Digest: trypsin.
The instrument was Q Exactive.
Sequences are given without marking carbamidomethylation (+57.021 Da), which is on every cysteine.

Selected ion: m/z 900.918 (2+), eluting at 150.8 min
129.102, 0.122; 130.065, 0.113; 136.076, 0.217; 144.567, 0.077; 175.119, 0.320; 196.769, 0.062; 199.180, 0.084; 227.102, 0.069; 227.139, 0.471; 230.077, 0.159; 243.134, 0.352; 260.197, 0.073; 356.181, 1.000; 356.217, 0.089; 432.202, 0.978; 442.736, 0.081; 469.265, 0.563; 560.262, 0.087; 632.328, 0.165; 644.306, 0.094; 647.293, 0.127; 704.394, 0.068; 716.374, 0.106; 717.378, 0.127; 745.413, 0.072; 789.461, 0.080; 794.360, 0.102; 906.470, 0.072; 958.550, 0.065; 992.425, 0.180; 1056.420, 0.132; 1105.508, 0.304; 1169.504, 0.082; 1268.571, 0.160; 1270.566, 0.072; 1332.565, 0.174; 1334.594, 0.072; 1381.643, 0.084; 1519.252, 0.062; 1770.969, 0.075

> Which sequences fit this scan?
1. (+42.01)-ALELYLDM(+15.99)FSQPCR (99%)

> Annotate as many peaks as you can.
{"136.076": "immonium Y", "175.119": "y1", "227.139": "b2", "243.134": "internal-LE", "356.181": "b3", "356.217": "internal-LEL", "432.202": "y3", "469.265": "b4", "560.262": "y4", "632.328": "b5", "647.293": "y5", "745.413": "b6", "794.360": "y6", "992.425": "y8-CH4SO", "1056.420": "y8", "1105.508": "y9-CH4SO", "1169.504": "y9", "1268.571": "y10-CH4SO", "1332.565": "y10"}